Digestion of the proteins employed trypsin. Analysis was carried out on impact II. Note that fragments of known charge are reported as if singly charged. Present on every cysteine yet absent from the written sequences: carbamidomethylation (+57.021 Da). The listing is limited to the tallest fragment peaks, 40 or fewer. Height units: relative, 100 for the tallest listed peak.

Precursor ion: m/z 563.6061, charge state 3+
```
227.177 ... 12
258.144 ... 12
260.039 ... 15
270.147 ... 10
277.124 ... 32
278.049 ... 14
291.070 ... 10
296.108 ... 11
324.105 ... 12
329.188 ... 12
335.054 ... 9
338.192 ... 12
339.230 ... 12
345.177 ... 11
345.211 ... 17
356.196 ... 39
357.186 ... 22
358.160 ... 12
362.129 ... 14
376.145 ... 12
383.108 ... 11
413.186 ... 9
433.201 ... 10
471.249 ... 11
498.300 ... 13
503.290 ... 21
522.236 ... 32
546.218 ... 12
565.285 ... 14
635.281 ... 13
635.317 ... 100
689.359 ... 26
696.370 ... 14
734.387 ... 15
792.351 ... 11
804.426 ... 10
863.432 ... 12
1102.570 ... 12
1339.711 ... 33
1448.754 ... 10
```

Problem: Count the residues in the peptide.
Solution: It contains 13 residues.

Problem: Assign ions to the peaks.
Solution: 227.177 = b2; 258.144 = y2-NH3; 345.177 = y3-NH3; 503.290 = b4; 522.236 = y4; 635.317 = y5; 734.387 = y6; 863.432 = y7

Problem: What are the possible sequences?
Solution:
* LLFEYCEVICSQK | confident